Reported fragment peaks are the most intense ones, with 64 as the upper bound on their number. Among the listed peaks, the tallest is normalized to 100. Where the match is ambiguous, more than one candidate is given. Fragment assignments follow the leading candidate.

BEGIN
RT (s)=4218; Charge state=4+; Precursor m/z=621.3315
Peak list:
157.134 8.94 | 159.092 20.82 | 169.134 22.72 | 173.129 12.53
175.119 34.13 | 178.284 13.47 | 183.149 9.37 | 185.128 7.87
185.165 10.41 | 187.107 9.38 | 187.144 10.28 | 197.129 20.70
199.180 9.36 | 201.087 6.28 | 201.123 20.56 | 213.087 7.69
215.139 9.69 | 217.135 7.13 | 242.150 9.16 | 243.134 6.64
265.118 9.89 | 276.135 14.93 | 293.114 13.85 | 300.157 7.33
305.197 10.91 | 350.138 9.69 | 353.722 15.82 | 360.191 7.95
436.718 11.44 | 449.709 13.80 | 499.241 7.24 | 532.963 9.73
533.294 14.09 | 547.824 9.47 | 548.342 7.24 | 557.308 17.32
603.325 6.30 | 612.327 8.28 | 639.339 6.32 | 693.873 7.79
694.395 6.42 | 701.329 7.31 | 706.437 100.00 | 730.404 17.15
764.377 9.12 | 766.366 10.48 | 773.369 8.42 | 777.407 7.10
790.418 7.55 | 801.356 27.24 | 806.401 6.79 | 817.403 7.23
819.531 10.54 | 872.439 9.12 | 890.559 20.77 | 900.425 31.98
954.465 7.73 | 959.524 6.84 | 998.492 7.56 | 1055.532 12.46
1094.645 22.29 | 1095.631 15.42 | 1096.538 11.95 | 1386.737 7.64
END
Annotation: 175.12 -> y1, 305.20 -> y5++, 706.44 -> y6, 353.72 -> y6++, 819.53 -> y7, 890.56 -> y8, 1094.65 -> y10, 547.82 -> y10++, 1386.74 -> y12, 693.87 -> y12++, 801.36 -> b8, 900.43 -> b9, 499.24 -> b10++, 1096.54 -> b11, 276.14 -> int. GFA, 350.14 -> int. YEG, 360.19 -> int. PVY
Assignment: SGDGVTHFVPVYEGFALPHAILR
Confidence in the match: fairly confident
Mods: none
Calculated monoisotopic mass: 2481.2805 Da
Mass error: +6.6 ppm
Share of listed intensity explained: 41%
Cleavages seen: 10 of 22
Peptide ends: one end was not made by the enzyme
Residues whose order the peaks leave open: S1-F8, Y12-E13, G14-F15, H19-L22

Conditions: Experimental condition: organism: Pseudodiploria strigosa; material: coral nubbin (tissue with skeleton). Digestion was done with trypsin. Measurements were performed with Orbitrap Fusion Lumos as the instrument.